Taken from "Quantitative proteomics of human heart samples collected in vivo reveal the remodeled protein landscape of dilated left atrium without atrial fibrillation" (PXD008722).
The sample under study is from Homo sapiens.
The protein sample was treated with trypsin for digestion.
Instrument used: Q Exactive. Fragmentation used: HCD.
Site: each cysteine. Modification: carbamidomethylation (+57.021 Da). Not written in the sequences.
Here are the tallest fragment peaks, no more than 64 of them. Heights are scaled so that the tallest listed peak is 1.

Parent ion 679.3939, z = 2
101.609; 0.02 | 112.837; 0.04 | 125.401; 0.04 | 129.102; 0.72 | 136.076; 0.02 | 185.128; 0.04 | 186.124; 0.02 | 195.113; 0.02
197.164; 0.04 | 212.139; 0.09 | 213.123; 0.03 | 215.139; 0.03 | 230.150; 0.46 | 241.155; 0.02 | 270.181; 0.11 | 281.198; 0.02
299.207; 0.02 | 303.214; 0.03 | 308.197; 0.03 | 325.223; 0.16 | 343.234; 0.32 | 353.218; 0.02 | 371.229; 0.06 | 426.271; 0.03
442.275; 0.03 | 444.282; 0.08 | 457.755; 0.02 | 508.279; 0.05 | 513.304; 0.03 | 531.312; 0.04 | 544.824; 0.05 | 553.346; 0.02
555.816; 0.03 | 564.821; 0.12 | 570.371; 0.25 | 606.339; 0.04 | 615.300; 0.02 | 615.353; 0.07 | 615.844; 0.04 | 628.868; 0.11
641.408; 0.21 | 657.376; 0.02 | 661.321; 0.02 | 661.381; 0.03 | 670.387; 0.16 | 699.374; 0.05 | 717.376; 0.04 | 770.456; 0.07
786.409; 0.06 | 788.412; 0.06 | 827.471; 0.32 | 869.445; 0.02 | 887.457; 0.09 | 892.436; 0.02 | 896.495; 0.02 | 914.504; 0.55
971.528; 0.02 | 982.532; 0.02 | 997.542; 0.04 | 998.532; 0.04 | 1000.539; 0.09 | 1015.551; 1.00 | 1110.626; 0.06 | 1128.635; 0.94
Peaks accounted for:
303.214 y2 +RK
570.371 y5 +PGI
641.408 y6 +A
770.456 y7 +E
827.471 y8 +G
914.504 y9 +S
457.755 y9++
1015.551 y10 +T
508.279 y10++
1128.635 y11 +L
564.821 y11++
628.868 y12++ +K
230.150 b2 +TK
343.234 b3 +L
444.282 b4 +T
531.312 b5 +S
717.376 b7 +GE
788.412 b8 +A
606.339 b12++
129.102 y1-H2O
553.346 y5-NH3
896.495 y9-H2O
997.542 y10-H2O
998.532 y10-NH3
1110.626 y11-H2O
555.816 y11-H2O++
212.139 b2-H2O
213.123 b2-NH3
325.223 b3-H2O
426.271 b4-H2O
513.304 b5-H2O
670.387 precursor-H2O++
215.139 internal-LT
Possible peptides: {"TKLTSGEAPGIRK": "99%"}
Modified residues: none; Molecular formula: C58H104N18O19; Calculated monoisotopic mass: 1356.7725 Da; Explained intensity: 84%; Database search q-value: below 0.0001; Organism: Homo sapiens; Order not fixed by the main ion series: P9-I11